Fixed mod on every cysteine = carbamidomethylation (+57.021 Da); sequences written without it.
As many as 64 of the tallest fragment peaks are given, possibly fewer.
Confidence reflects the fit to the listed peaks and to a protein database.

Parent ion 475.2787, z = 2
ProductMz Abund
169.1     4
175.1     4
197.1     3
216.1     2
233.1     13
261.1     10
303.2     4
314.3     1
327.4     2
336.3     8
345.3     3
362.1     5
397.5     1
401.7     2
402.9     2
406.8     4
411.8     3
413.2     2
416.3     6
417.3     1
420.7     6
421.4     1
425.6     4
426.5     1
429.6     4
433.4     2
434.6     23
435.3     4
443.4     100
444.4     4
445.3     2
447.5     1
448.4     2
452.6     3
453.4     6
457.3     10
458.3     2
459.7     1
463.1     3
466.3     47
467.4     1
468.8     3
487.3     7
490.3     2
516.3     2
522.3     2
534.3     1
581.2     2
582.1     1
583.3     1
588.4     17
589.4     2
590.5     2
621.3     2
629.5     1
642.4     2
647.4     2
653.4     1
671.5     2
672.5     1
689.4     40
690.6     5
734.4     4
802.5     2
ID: M(ox)LTTAIKR
Conf.: confident
Other possibilities: none found
Modified residues: oxidation on M1 | Formula: C40H76N12O12S | Theoretical neutral mass: 948.5426 Da | Precursor error: +0.2 ppm | Backbone bonds with an ion: 6 of 7 | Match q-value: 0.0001 | Protein match: Small ribosomal subunit protein bS18 (rpsR, A6QE49) | Neutral mass: 948.543 Da | Order not fixed by the main ion series: M1-L2
Fragment assignments:
175.1  y1
233.1  a2
261.1  b2
303.2  y2
362.1  b3
416.3  y3
417.3  y3 M+1
463.1  b4
466.3  precursor-H2O(2+)
487.3  y4
588.4  y5
589.4  y5 M+1
647.4  b6
689.4  y6
690.6  y6 M+1

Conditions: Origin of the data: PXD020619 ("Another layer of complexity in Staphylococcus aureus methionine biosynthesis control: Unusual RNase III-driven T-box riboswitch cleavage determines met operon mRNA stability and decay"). Source organism: Staphylococcus aureus subsp. aureus str. Newman. Conditions of this sample: strain: Newman; material: cells; medium: chemically defined medium without methionine; treatment: methionine addition after methionine deprivation; dose: 10 mM methionine; time: 240 min after methionine addition; method: Orbitrap Elite, label-free. The digesting enzyme was trypsin. Frag. method: CID. Expect fragment mass errors of up to 0.5 m/z.